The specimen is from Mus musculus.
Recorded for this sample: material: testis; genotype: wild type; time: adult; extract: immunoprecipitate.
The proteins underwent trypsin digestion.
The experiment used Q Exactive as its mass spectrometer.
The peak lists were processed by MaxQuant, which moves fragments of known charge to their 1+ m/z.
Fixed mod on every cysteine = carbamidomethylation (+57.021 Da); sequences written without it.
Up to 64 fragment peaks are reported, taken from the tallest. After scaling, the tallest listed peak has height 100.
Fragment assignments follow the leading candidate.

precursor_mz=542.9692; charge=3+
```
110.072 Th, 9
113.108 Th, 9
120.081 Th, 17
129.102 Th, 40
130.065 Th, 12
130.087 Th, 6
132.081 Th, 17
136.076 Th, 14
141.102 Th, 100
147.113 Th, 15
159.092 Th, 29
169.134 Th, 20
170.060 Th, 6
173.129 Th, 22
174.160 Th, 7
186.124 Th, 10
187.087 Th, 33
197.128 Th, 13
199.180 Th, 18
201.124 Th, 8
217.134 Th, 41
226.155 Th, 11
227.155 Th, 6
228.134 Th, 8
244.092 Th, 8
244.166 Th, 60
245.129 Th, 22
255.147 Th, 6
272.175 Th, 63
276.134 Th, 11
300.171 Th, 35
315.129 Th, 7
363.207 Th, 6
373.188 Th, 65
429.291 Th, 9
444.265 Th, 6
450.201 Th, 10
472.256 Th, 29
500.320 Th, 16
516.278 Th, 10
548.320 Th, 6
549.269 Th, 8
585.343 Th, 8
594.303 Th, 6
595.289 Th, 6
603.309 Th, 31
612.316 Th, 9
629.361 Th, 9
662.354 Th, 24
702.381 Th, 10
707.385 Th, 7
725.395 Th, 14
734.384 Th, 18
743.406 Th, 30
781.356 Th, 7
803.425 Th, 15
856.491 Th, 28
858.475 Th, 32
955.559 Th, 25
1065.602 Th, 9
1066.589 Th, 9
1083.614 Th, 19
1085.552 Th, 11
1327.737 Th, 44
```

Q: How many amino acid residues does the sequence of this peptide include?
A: A total of 14 residues.

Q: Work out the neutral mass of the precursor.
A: (m/z − 1.00728) × 3 = 1625.886 Da.

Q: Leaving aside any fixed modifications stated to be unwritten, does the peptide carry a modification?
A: The answer is no.

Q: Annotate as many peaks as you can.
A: {"y1 +K": 147.113, "y2 +P": 244.166, "y5 +AGK": 500.320, "y6 +E": 629.361, "y7 +N": 743.406, "y8 +I": 856.491, "y9 +V": 955.559, "y10 +Q": 1083.614, "y12 +PF": 1327.737, "b2 +LW": 300.171, "y1-H2O": 129.102, "y1-NH3": 130.087, "y2-H2O": 226.155, "y7-H2O": 725.395, "y10-H2O": 1065.602, "y10-NH3": 1066.589, "a2": 272.175, "internal NEA": 315.129, "internal PFQ": 373.188, "internal PFQV": 472.256, "internal PFQVI": 585.343, "imm. F": 120.081, "imm. W": 159.092}

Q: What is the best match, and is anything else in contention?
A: LWPFQVINEAGKPK (confidence 98%)

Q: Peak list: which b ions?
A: b2.